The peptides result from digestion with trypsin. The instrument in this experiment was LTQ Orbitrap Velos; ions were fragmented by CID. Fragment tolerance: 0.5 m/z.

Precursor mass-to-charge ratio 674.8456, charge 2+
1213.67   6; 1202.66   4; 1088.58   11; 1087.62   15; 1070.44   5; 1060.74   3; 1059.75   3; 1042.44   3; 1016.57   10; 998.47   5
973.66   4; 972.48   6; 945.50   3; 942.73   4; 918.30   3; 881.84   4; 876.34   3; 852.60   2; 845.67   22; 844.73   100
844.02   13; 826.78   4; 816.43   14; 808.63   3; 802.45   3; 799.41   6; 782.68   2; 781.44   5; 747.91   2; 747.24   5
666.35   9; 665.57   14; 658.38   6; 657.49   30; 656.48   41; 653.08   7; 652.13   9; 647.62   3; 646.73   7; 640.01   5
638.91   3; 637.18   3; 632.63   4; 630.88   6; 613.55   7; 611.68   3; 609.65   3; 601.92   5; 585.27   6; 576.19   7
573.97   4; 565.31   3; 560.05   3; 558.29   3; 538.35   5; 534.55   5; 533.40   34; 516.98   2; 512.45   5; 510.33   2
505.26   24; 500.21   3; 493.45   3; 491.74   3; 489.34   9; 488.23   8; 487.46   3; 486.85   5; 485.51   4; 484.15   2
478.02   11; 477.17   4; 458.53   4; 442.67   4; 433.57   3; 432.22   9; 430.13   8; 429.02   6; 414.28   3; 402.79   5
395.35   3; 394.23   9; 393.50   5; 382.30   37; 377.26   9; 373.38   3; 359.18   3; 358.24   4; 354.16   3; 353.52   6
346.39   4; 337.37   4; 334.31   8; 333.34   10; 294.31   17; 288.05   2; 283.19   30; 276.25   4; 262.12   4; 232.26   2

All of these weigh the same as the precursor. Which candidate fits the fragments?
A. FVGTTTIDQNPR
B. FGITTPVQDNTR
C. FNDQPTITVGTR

Pick C, FNDQPTITVGTR.

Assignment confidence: 99%
Ions assigned:
y2	276.25
y3	333.34
y4	432.22
y5	533.40
y8	844.73
y10	1087.62
b2	262.12
b3	377.26
b4	505.26
b7	816.43
b9	1016.57
y9-H2O++	478.02
b4-NH3	488.23
b5-NH3	585.27
b7-NH3	799.41
b9-H2O	998.47
a4	477.17
y5 isotope	534.55
y8 isotope	845.67
y10 isotope	1088.58